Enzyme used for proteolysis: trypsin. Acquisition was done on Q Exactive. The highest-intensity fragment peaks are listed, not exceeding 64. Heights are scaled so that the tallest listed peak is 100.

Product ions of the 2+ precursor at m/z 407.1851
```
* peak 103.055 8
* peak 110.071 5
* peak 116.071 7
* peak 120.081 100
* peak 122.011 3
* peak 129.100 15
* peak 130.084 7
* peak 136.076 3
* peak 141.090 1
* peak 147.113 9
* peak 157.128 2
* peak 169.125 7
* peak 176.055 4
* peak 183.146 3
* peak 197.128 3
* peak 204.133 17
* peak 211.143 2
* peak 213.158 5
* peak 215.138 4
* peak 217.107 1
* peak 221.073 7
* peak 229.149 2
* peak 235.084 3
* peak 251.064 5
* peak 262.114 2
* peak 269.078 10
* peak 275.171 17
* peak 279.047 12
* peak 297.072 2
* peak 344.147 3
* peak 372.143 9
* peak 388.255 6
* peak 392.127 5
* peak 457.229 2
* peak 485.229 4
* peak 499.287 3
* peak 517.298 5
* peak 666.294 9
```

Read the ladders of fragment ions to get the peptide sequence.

The neutral mass of the precursor (m/z 407.1851, 2+) is 812.356 Da.

The y series is read from the C-terminus and starts from water plus a proton (19.018):
y1 147.113: +128.095 = K
y2 204.133: +57.020 = G
y3 275.171: +71.038 = A
y4 388.255: +113.084 = L/I
y5 517.298: +129.043 = E
y6 666.294: +148.996 = C(+45.99)
Gap between the last y ion and the whole peptide (MH+): 147.07 = F

Assigned peptide FC[Methylthio]ELAGK, theoretical mass 812.356 Da. Note that the steps do not separate L from I.

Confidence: 0.99
What each peak is:
y1	147.113
y2	204.133
y3	275.171
y4	388.255
y5	517.298
y6	666.294
b2	297.072
y1-NH3	130.084
y5-H2O	499.287
a2	269.078
internal C[Methylthio]E	279.047
internal C[Methylthio]EL	392.127
immonium F	120.081